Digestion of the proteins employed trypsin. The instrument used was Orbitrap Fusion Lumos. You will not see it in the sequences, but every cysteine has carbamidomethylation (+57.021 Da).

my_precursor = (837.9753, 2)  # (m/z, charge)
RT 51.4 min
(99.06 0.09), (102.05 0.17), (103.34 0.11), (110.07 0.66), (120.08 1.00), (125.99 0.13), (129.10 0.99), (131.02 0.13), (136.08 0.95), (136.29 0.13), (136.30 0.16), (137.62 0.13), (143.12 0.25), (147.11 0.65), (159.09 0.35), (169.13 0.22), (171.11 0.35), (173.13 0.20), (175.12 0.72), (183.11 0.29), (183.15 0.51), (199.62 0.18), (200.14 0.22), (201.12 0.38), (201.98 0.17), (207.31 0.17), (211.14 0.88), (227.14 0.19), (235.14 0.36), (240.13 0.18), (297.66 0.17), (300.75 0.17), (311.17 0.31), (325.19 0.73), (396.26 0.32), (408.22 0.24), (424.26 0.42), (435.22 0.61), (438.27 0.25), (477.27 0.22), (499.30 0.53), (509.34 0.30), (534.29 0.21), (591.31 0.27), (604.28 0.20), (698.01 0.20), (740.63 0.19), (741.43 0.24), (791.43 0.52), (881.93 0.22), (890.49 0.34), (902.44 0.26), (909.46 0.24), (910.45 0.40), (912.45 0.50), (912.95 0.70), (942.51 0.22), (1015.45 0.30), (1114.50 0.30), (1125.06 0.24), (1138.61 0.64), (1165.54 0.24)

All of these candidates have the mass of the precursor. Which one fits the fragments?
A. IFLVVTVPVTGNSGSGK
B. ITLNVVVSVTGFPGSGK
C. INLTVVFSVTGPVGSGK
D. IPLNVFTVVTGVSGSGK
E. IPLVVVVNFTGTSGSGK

The answer is IPLNVFTVVTGVSGSGK, option D.

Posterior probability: 99%
Assignments: imm. F at 120.08, y1-H2O at 129.10, y1 at 147.11, a2 at 183.15, b2 at 211.14, int PLN at 325.19, int PLNV at 424.26, y5 at 435.22, b4 at 438.27, y6 at 534.29, y7 at 591.31, y9 at 791.43, y10 at 890.49, y12 at 1138.61